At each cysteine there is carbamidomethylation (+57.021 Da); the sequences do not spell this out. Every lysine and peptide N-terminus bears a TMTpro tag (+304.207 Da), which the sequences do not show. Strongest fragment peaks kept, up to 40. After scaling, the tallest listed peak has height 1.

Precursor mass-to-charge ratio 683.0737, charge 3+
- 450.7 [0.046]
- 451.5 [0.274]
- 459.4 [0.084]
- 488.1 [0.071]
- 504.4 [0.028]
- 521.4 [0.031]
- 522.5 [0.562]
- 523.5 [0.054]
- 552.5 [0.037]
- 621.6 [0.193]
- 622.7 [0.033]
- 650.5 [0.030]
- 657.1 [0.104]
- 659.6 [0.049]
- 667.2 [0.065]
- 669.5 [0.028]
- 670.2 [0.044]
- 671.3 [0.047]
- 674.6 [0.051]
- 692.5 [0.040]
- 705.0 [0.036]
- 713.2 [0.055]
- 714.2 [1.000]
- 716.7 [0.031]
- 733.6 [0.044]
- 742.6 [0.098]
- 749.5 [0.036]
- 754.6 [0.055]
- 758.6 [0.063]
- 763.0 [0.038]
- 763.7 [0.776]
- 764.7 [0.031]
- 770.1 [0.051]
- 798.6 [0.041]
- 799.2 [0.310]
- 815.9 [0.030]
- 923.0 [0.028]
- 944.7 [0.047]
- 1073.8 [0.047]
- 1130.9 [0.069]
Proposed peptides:
#1 LLQVGEEGPQAVAK | 99%
PTMs: only the fixed ones | Calculated monoisotopic mass: 2046.1970 Da | Intensity explained: 82% | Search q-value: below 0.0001
Assigned peaks: {"451.5": "y1", "459.4": "y6^2", "488.1": "y7^2", "522.5": "y2", "523.5": "y2 M+1", "552.5": "y8^2", "621.6": "y3", "622.7": "y3 M+1", "659.6": "b3", "669.5": "b10-18^2", "674.6": "y4-18", "692.5": "y4", "705.0": "b11-18^2", "714.2": "b11^2", "754.6": "b12-18^2", "758.6": "b4", "763.7": "b12^2", "798.6": "b5-17", "799.2": "b13^2", "944.7": "b6", "1073.8": "b7", "1130.9": "b8"}

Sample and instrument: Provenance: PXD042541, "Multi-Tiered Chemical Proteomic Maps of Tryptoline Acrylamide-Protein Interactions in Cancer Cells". Sample origin: Homo sapiens. Protease: trypsin. Precursors were fragmented using CID. MS2 resolution: low (0.5 m/z tolerance).